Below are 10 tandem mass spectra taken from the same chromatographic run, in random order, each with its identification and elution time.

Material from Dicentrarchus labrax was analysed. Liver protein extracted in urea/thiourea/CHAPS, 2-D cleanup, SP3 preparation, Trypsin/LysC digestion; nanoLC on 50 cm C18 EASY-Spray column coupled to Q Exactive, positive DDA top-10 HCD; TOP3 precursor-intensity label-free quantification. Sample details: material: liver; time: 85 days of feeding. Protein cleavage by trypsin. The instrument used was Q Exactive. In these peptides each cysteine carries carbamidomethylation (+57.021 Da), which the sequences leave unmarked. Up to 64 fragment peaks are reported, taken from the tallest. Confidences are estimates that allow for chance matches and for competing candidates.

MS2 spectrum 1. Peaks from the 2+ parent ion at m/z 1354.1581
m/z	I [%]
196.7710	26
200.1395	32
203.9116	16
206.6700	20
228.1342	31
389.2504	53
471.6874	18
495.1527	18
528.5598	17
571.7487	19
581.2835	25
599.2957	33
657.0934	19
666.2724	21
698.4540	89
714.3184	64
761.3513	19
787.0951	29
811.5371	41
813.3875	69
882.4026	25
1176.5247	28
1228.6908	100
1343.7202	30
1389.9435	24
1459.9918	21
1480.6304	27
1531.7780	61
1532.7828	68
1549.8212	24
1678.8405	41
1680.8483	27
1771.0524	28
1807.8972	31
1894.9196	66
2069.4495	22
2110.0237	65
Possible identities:
1) NIFSHDVSEFGMDGSSGELPLVTIR 0.99
Fragment assignments: 200.1395 (a2); 228.1342 (b2); 389.2504 (y3); 581.2835 (b5-H2O); 599.2957 (b5); 698.4540 (y6); 714.3184 (b6); 811.5371 (y7); 813.3875 (b7); 882.4026 (b8-H2O); 1176.5247 (b10); 1228.6908 (y12); 1343.7202 (y13); 1531.7780 (y15); 1532.7828 (y15 M+1); 1678.8405 (y16); 1807.8972 (y17); 1894.9196 (y18)
RT: 133.4 min

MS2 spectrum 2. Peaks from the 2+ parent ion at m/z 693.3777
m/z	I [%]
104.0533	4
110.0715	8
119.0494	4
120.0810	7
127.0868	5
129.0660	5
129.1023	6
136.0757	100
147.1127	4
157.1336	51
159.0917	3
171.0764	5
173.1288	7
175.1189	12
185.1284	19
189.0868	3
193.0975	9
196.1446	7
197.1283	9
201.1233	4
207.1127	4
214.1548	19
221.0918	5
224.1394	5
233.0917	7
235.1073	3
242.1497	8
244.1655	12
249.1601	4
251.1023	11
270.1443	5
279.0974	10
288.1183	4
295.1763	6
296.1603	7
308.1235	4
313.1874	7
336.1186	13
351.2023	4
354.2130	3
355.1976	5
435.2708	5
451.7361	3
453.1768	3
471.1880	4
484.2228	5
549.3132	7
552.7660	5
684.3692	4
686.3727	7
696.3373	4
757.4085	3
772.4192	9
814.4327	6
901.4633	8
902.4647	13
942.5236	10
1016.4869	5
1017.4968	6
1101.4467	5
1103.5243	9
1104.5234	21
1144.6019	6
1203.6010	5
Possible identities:
1) QIAMGISEALQPK 0.99
Fragment assignments: 104.0533 (imm(M)); 129.1023 (y1-H2O); 147.1127 (y1); 214.1548 (a2); 224.1394 (b2-H2O); 242.1497 (b2); 244.1655 (y2); 295.1763 (b3-H2O); 296.1603 (b3-NH3); 313.1874 (b3); 354.2130 (y3-H2O); 355.1976 (y3-NH3); 484.2228 (b5-NH3); 684.3692 (parent-H2O²⁺); 772.4192 (y7); 942.5236 (y9); 1144.6019 (y11)
RT: 83.1 min

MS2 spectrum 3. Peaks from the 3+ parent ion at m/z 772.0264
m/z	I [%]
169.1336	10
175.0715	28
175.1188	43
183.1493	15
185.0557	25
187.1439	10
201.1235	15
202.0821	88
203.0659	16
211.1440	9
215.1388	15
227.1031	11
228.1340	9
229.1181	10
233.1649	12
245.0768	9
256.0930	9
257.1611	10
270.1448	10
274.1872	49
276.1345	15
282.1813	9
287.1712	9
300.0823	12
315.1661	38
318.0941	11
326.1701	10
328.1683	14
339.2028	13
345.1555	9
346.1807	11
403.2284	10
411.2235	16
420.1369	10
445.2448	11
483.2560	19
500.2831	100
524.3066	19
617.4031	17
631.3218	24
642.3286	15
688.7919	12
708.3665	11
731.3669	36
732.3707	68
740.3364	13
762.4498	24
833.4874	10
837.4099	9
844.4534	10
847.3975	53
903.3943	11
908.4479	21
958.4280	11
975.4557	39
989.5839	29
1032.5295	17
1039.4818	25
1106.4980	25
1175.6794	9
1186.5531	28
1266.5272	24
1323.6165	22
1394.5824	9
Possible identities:
1) SNIMTLLFQCMQDTMPEVR 0.99
Fragment assignments: 175.1188 (y1); 185.0557 (b2-NH3); 187.1439 (internal TL-CO); 201.1235 (internal EV-CO); 202.0821 (b2); 215.1388 (internal TL); 227.1031 (internal PE); 228.1340 (internal NI); 229.1181 (internal EV); 257.1611 (y2-NH3); 274.1872 (y2); 276.1345 (internal FQ); 287.1712 (a3); 315.1661 (b3); 326.1701 (internal PEV); 328.1683 (internal IMT-H2O); 346.1807 (internal IMT); 403.2284 (y3); 420.1369 (internal QCM); 483.2560 (y4-NH3); 500.2831 (y4); 631.3218 (y5); 642.3286 (b6-H2O); 688.7919 (y11-H2O²⁺); 732.3707 (y6); 847.3975 (y7); 958.4280 (y8-NH3); 975.4557 (y8); 1106.4980 (y9); 1266.5272 (y10); 1394.5824 (y11)
RT: 149.5 min

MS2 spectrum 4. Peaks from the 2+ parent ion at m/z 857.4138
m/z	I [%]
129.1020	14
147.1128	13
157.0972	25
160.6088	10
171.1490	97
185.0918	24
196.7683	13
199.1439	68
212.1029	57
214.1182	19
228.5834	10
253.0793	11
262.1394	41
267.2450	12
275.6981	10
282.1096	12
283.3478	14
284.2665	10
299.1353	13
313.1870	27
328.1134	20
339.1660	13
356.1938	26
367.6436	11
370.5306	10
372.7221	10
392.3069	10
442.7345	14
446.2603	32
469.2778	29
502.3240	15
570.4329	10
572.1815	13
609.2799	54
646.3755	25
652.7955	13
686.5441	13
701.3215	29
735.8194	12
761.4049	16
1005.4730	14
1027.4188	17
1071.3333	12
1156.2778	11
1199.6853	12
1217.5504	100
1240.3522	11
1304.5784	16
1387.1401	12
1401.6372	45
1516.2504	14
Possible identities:
1) VVNPSPDDEDTVAIDK 0.99
Fragment assignments: 129.1020 (y1-H2O); 147.1128 (y1); 157.0972 (internal PS-CO); 171.1490 (a2); 185.0918 (internal PS); 199.1439 (b2); 212.1029 (internal NP); 214.1182 (internal VN); 262.1394 (y2); 299.1353 (internal NPS); 313.1870 (b3); 328.1134 (internal PDD); 446.2603 (y4); 572.1815 (internal PDDED); 609.2799 (y11²⁺); 646.3755 (y6); 652.7955 (y12²⁺); 701.3215 (y13²⁺); 761.4049 (y7); 1005.4730 (y9); 1217.5504 (y11); 1304.5784 (y12); 1401.6372 (y13)
RT: 51.4 min

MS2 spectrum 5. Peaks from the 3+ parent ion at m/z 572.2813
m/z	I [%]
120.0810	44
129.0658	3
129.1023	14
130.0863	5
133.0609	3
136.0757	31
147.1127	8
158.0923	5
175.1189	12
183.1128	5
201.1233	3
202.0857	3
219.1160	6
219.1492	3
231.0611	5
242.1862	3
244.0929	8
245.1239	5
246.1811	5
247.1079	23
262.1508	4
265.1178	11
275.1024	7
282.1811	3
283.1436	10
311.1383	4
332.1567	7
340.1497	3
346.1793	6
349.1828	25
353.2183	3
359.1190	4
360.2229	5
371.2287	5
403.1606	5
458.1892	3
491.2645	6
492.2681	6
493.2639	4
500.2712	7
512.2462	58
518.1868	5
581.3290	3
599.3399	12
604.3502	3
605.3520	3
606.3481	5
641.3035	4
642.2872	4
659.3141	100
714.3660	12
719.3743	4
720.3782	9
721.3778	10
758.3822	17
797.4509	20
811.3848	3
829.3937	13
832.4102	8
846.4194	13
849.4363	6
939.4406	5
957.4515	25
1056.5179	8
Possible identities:
1) KLEEVDDQVFYSSR 0.99
Fragment assignments: 120.0810 (imm(F)); 136.0757 (imm(Y)); 158.0923 (y1-NH3); 175.1189 (y1); 231.0611 (internal DD); 242.1862 (b2); 244.0929 (internal DQ); 245.1239 (y2-NH3); 262.1508 (y2); 283.1436 (internal FY-CO); 311.1383 (internal FY); 332.1567 (y3-NH3); 349.1828 (y3); 353.2183 (b3-H2O); 359.1190 (internal DDQ); 371.2287 (b3); 458.1892 (internal VDDQ); 500.2712 (b4); 512.2462 (y4); 581.3290 (b5-H2O); 599.3399 (b5); 641.3035 (y5-H2O); 642.2872 (y5-NH3); 659.3141 (y5); 714.3660 (b6); 758.3822 (y6); 811.3848 (b7-H2O); 829.3937 (b7); 939.4406 (b8-H2O); 957.4515 (b8); 1056.5179 (b9)
RT: 59.8 min

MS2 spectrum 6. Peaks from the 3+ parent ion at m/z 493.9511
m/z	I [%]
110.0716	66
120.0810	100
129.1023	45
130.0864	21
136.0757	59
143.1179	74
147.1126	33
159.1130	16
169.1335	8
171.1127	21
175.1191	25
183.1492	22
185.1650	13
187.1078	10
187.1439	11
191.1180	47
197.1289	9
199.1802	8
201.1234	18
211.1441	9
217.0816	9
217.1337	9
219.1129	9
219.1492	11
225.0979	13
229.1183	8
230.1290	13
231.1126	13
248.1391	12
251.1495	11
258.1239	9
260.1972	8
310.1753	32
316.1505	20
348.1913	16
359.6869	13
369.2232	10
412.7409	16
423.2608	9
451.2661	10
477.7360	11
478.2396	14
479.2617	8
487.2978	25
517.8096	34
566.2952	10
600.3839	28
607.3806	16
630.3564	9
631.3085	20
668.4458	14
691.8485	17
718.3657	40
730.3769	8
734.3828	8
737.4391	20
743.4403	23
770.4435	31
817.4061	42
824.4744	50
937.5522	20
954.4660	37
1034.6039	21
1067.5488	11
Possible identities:
1) GLQFPLSHLQALR 0.99
Fragment assignments: 110.0716 (imm(H)); 120.0810 (imm(F)); 143.1179 (a2); 171.1127 (b2); 175.1191 (y1); 369.2232 (y6²⁺); 412.7409 (y7²⁺); 451.2661 (internal LSHL); 487.2978 (y4); 517.8096 (y9²⁺); 600.3839 (y5); 737.4391 (y6); 824.4744 (y7); 937.5522 (y8); 1034.6039 (y9)
Probable co-eluting peptide: VSDILHSVFSSYK (3+), giving 147.1126 (y1); 187.1078 (b2); 310.1753 (y2); 631.3085 (y5); 730.3769 (y6); 817.4061 (y7); 954.4660 (y8); 1067.5488 (y9)
RT: 96.4 min

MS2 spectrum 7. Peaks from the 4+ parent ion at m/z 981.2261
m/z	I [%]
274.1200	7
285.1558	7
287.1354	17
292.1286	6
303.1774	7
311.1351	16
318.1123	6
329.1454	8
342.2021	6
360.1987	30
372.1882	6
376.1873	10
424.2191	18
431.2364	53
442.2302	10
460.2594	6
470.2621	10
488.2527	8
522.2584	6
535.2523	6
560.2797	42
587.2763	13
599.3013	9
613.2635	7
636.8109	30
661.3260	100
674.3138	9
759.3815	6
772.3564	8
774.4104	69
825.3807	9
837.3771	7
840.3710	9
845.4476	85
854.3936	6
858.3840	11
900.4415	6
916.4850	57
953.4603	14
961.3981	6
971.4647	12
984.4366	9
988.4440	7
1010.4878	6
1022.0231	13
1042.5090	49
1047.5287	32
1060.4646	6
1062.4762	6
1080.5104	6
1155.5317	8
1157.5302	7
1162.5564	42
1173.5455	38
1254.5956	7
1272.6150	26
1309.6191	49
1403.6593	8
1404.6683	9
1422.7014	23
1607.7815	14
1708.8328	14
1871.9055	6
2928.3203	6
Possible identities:
1) VIEQEGDSIAMVMLSGVQYYTGQLFDMAAITEAGQR 0.99
Fragment assignments: 274.1200 (internal MAA); 285.1558 (internal GVQ); 287.1354 (internal TGQ); 292.1286 (internal QY); 303.1774 (y2); 318.1123 (internal DMA); 342.2021 (b3); 360.1987 (y3); 372.1882 (internal SGVQ); 376.1873 (internal LFD); 431.2364 (y4); 470.2621 (b4); 560.2797 (y5); 599.3013 (b5); 661.3260 (y6); 774.4104 (y7); 840.3710 (b8-H2O); 845.4476 (y8); 858.3840 (b8); 916.4850 (y9); 953.4603 (b9-H2O); 971.4647 (b9); 1042.5090 (b10); 1047.5287 (y10); 1155.5317 (b11-H2O); 1162.5564 (y11); 1173.5455 (b11); 1254.5956 (b12-H2O); 1272.6150 (b12); 1309.6191 (y12); 1403.6593 (b13); 1404.6683 (b13 M+1); 1422.7014 (y13); 1607.7815 (y15); 1708.8328 (y16); 1871.9055 (y17)
RT: 157.9 min

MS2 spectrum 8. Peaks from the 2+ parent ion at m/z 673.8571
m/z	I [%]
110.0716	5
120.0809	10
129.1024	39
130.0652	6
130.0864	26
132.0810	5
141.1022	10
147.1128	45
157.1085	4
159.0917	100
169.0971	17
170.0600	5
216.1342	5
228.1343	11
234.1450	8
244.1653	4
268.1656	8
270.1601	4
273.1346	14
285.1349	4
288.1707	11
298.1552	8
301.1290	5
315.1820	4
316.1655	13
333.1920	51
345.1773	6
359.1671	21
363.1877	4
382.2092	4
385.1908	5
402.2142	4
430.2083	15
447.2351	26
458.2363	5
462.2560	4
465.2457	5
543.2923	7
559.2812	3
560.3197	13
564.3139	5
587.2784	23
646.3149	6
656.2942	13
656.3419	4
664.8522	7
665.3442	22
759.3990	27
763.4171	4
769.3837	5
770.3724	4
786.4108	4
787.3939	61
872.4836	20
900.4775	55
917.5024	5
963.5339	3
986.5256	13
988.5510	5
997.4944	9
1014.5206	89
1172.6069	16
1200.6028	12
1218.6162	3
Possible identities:
1) RSDVESILNWK 0.99
Fragment assignments: 129.1024 (y1-H2O); 130.0864 (y1-NH3); 147.1128 (y1); 159.0917 (imm(W)); 228.1343 (internal LN); 273.1346 (internal NW-CO); 285.1349 (b5-H2O²⁺); 301.1290 (internal NW); 315.1820 (y2-H2O); 316.1655 (y2-NH3); 333.1920 (y2); 359.1671 (b3); 430.2083 (y3-NH3); 447.2351 (y3); 458.2363 (b4); 543.2923 (y4-NH3); 559.2812 (a5); 560.3197 (y4); 587.2784 (b5); 656.2942 (b6-H2O); 664.8522 (parent-H2O²⁺); 665.3442 (parent-NH3²⁺); 759.3990 (a7); 769.3837 (b7-H2O); 770.3724 (b7-NH3); 787.3939 (b7); 872.4836 (a8); 900.4775 (b8); 986.5256 (a9); 988.5510 (y8); 997.4944 (b9-NH3); 1014.5206 (b9); 1172.6069 (a10); 1200.6028 (b10)
RT: 82.3 min

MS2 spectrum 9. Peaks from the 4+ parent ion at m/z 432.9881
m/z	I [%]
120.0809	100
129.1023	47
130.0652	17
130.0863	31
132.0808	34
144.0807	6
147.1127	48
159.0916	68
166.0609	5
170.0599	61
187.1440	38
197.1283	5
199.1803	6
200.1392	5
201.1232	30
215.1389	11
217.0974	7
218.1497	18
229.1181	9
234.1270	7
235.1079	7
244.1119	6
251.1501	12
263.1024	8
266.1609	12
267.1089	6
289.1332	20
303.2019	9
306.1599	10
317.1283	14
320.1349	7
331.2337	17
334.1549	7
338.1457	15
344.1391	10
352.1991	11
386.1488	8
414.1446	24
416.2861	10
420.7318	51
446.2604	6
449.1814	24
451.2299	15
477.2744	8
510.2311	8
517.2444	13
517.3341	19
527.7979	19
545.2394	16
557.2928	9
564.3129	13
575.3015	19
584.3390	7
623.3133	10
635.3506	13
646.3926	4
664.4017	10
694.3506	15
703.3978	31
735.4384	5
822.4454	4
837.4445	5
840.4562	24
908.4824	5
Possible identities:
1) WFDLLTLHKEDLAK 0.99
Fragment assignments: 120.0809 (imm(F)); 129.1023 (y1-H2O); 130.0863 (y1-NH3); 147.1127 (y1); 159.0916 (imm(W)); 187.1440 (internal LT-CO); 197.1283 (internal LT-H2O); 200.1392 (y2-H2O); 201.1232 (y2-NH3); 215.1389 (internal LT); 218.1497 (y2); 229.1181 (internal DL); 235.1079 (internal FD-CO); 251.1501 (internal LH); 263.1024 (internal FD); 266.1609 (internal HK); 306.1599 (a2); 331.2337 (y3); 334.1549 (b2); 352.1991 (y6²⁺); 420.7318 (y7²⁺); 446.2604 (y4); 449.1814 (b3); 477.2744 (y8²⁺); 510.2311 (internal HKED); 527.7979 (y9²⁺); 557.2928 (y5-H2O); 575.3015 (y5); 584.3390 (y10²⁺); 703.3978 (y6); 822.4454 (y7-H2O); 840.4562 (y7)
RT: 99.6 min

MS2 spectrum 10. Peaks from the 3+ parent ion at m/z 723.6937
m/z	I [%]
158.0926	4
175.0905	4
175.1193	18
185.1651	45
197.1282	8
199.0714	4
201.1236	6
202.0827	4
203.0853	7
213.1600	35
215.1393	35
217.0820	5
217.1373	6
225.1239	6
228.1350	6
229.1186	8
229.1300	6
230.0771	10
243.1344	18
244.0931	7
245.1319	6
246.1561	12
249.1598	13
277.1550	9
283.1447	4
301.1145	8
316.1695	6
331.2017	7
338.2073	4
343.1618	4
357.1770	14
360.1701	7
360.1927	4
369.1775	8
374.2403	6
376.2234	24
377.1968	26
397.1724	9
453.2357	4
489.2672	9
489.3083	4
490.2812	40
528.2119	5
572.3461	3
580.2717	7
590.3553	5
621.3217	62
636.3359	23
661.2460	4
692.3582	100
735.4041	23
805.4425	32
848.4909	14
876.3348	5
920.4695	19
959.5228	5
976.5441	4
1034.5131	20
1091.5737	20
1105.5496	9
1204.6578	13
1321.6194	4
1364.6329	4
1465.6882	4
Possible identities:
1) VIYLTNSGSEANDLAMLMAR 0.99
Fragment assignments: 158.0926 (y1-NH3); 175.0905 (internal AM-CO); 175.1193 (y1); 185.1651 (a2); 197.1282 (internal LT-H2O); 199.0714 (internal SE-H2O); 201.1236 (internal DL-CO); 202.0827 (internal NS); 203.0853 (internal AM); 213.1600 (b2); 215.1393 (internal LT); 217.0820 (internal SE); 217.1373 (internal ML-CO); 229.1186 (internal DL); 229.1300 (y2-NH3); 230.0771 (internal ND); 245.1319 (internal ML); 246.1561 (y2); 249.1598 (internal IY-CO); 277.1550 (internal IY); 301.1145 (internal AND); 316.1695 (internal LAM); 343.1618 (internal NDL); 360.1701 (y3-NH3); 376.2234 (b3); 377.1968 (y3); 489.3083 (b4); 490.2812 (y4); 572.3461 (b5-H2O); 590.3553 (b5); 621.3217 (y5); 692.3582 (y6); 805.4425 (y7); 920.4695 (y8); 1034.5131 (y9); 1105.5496 (y10); 1321.6194 (y12); 1364.6329 (b13); 1465.6882 (y14)
RT: 130.4 min